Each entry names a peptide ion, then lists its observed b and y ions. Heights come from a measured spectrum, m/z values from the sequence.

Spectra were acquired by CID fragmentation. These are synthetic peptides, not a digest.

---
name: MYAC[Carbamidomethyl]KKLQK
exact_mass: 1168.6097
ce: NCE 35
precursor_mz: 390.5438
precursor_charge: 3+
moz: [295.111,402.742,438.260,512.259,516.350,519.792]
intensity: [70,30,879,30,20,999]
ion: ["b(2)","y(6)++","y(7)++","b(8)++","y(4)","y(8)++"]

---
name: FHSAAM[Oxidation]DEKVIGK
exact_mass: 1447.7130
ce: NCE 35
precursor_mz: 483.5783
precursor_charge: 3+
moz: [147.113,159.113,186.587,204.134,257.624,272.694,285.135,317.218,331.142,337.216,372.167,388.655,394.729,416.287,443.204,453.177,468.247,503.766,514.241,517.224,539.284,544.382,566.758,582.800,623.300,651.330,661.276,673.424,776.303,788.451,905.346]
intensity: [20,10,30,70,70,30,509,50,20,260,80,60,30,80,60,50,480,110,50,30,260,120,110,999,90,110,70,50,90,40,10]
ion: ["y(1)","y(3)++","b(3)++","y(2)","b(5)++","y(5)++","b(2)","y(3)","b(6)++","y(6)++","b(3)","b(7)++","y(7)++","y(4)","b(4)","b(8)++","y(8)++","y(9)++","b(5)","b(9)++","y(10)++","y(5)","b(10)++","y(11)++","b(11)++","y(12)++","b(6)","y(6)","b(7)","y(7)","b(8)"]

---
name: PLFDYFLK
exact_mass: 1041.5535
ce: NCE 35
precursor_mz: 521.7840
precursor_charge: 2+
moz: [211.144,260.197,358.213,407.265,473.239,570.329,636.303,685.356,783.371,832.424,896.455,945.508]
intensity: [160,50,30,20,140,140,10,110,20,999,40,140]
ion: ["b(2)","y(2)","b(3)","y(3)","b(4)","y(4)","b(5)","y(5)","b(6)","y(6)","b(7)","y(7)"]

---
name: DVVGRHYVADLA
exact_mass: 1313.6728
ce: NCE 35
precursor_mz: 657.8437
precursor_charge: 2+
moz: [371.193,414.212,463.746,499.264,527.294,550.796,556.778,600.330,613.320,664.353,827.416,926.484,997.521,1001.516,1112.548]
intensity: [10,30,70,80,30,30,999,50,250,20,50,90,20,30,20]
ion: ["b(4)","b(7)++","b(8)++","b(9)++","b(5)","y(10)++","b(10)++","y(11)++","b(11)++","b(6)","b(7)","b(8)","b(9)","y(9)","b(10)"]

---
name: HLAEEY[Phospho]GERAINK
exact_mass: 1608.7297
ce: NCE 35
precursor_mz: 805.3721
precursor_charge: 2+
moz: [251.150,261.156,322.187,374.240,445.277,451.230,515.740,580.273,583.237,601.378,618.756,644.782,675.298,680.301,730.421,732.319,736.843,787.442,823.302,880.324,1009.366,1030.472,1159.514,1165.467,1236.505,1288.557,1349.589,1359.594,1463.631,1472.678]
intensity: [170,60,30,30,70,90,40,60,70,120,180,30,140,130,70,470,220,999,60,20,60,80,60,70,60,50,150,300,40,20]
ion: ["b(2)","y(2)","b(3)","y(3)","y(4)","b(4)","y(8)++","b(5)","b(9)++","y(5)","b(10)++","y(10)++","b(11)++","y(11)++","y(6)","b(12)++","y(12)++","y(7)","b(6)","b(7)","b(8)","y(8)","y(9)","b(9)","b(10)","y(10)","b(11)","y(11)","b(12)","y(12)"]

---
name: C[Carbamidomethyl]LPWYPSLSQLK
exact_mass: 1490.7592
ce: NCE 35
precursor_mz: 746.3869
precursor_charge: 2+
moz: [274.122,371.175,475.287,557.254,588.372,609.830,666.372,675.404,720.317,772.456,935.520,1017.486,1104.518,1121.599,1218.652]
intensity: [70,10,20,30,10,999,20,20,150,240,70,20,10,10,470]
ion: ["b(2)","b(3)","y(4)","b(4)","y(5)","y(10)++","y(11)++","y(6)","b(5)","y(7)","y(8)","b(8)","b(9)","y(9)","y(10)"]

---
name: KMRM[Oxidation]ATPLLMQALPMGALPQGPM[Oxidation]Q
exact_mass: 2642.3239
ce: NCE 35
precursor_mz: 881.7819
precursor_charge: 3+
moz: [294.112,368.186,391.165,448.186,473.254,529.796,595.316,634.316,659.346,673.297,694.864,735.364,751.406,786.381,799.933,832.417,857.419,865.453,914.440,929.482,945.501,986.024,1034.551,1045.480,1058.585,1098.580,1127.091,1142.533,1175.617,1189.625,1192.601,1249.135,1255.617,1258.122,1326.654,1454.713,1585.754]
intensity: [10,10,40,90,20,40,80,10,90,500,80,190,799,100,80,20,60,80,30,210,50,999,40,20,20,470,180,320,30,10,40,160,40,30,20,20,20]
ion: ["y(2)","b(6)++","y(3)","y(4)","b(8)++","b(9)++","b(10)++","b(5)","b(11)++","y(6)","b(12)++","b(6)","b(13)++","y(7)","b(14)++","b(7)","y(8)","b(15)++","y(9)","b(17)++","b(8)","b(18)++","b(19)++","y(10)","b(9)","b(20)++","b(21)++","y(11)","b(22)++","b(10)","y(22)++","b(23)++","y(12)","y(23)++","y(13)","y(14)","y(15)"]